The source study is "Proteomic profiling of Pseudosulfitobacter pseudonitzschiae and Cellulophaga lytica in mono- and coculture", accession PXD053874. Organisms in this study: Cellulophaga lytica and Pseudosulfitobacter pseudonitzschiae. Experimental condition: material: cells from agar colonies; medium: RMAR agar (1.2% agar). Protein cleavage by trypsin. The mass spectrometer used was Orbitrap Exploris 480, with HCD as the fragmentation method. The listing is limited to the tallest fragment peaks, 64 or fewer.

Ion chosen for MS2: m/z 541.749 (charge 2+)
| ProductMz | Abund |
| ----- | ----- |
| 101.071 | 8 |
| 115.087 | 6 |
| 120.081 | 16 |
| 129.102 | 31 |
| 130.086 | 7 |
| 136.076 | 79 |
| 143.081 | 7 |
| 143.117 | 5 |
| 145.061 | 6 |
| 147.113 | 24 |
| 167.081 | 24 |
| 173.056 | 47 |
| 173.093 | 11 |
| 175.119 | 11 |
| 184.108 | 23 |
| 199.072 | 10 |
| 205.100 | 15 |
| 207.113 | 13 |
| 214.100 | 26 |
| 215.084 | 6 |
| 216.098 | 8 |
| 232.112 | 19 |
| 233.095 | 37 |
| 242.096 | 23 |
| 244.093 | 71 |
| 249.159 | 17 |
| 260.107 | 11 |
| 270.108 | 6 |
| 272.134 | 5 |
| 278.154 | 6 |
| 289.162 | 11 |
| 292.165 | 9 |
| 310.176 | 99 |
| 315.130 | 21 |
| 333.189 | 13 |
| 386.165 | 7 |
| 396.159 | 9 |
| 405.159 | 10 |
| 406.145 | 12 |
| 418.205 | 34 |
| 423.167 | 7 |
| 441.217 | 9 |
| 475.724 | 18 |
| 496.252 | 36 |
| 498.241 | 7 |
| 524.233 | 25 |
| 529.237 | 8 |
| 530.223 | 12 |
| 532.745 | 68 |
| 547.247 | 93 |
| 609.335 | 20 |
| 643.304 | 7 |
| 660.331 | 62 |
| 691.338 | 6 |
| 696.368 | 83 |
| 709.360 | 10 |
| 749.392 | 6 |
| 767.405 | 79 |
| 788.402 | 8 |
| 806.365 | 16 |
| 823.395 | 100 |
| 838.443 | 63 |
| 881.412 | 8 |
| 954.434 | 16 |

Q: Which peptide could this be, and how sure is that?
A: {"QMYIEERN": "fairly confident, 90%"}

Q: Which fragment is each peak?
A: [(289.162, "y2"), (418.205, "y3"), (547.247, "y4"), (660.331, "y5"), (823.395, "y6"), (954.434, "y7"), (260.107, "b2"), (423.167, "b3"), (475.724, "b7^2+"), (272.134, "y2-NH3"), (529.237, "y4-H2O"), (530.223, "y4-NH3"), (643.304, "y5-NH3"), (806.365, "y6-NH3"), (242.096, "b2-H2O"), (405.159, "b3-H2O"), (406.145, "b3-NH3"), (101.071, "a1"), (232.112, "a2"), (532.745, "precursor-H2O^2+"), (136.076, "Imm-Y")]
Further peaks fit a co-eluting peptide: DGAAASIYGTR, charge 2, m/z 541.27; its peaks: b2 173.056, y1 175.119, b3 244.093, b4 315.130, y3 333.189, b5 386.165, y4 496.252, y5 609.335, y6 696.368, y7 767.405, y8 838.443